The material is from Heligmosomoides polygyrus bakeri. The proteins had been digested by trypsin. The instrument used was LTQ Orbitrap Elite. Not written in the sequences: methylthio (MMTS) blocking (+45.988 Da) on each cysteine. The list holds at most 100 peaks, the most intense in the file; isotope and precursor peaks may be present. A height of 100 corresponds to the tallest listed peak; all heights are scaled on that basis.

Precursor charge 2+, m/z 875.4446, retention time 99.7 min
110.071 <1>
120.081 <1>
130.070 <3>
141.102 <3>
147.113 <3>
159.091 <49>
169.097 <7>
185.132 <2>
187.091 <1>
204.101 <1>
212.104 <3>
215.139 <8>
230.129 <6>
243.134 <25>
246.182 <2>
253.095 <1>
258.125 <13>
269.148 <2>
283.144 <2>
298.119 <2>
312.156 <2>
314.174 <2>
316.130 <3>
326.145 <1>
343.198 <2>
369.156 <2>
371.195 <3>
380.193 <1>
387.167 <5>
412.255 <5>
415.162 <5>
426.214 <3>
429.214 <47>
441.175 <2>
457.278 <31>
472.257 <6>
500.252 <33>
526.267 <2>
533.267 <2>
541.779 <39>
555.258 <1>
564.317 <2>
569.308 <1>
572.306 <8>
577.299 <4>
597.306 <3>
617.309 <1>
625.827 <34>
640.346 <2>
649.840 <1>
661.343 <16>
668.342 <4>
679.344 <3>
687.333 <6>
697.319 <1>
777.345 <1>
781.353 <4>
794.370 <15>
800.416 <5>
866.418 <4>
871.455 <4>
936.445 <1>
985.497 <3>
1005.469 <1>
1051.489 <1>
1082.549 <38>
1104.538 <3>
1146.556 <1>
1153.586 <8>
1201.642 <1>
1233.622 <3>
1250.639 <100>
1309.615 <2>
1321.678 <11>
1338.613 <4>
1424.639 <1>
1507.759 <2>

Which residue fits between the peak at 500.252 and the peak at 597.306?
Spacing 97.054 -> proline (P), residue mass 97.053.

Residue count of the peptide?
Number of residues: 16.

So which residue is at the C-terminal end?
K, lysine.

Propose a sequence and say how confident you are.
LEWAPAPNALDDPNVK [0.99]

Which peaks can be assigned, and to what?
1250.639,y12
159.091,imm W
429.214,b3
541.779,y10++
1082.549,y10
625.827,y12++
500.252,b4
457.278,y4
243.134,b2
661.343,y13++
258.125,int. WA
1321.678,y13
572.306,y5
1153.586,y11
215.139,a2
169.097,int. AP
230.129,int. WA-CO
687.333,y6
472.257,a4
387.167,int. EWA
800.416,y7
577.299,y11++
871.455,y8
668.342,b6
141.102,int. AP-CO
1233.622,y12-NH3
212.104,int. PN
597.306,b5
316.130,int. EW
426.214,int. WAPA
985.497,y9
147.113,y1
1507.759,y14
369.156,int. EWA-H2O
533.267,y10-NH3++
564.317,int. PAPNAL
343.198,y3-NH3
246.182,y2
298.119,int. EW-H2O
640.346,a6
617.309,y12-NH3++
380.193,int. PAPN
569.308,a5

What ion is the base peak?
m/z 1250.639 represents y12, namely the last 12 residues (PAPNALDDPNVK), charge 1+.

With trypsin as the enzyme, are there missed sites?
None.

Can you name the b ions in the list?
b2, b3, b4, b5 and b6.

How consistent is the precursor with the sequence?
Calc. m/z 875.4440, error +0.7 ppm.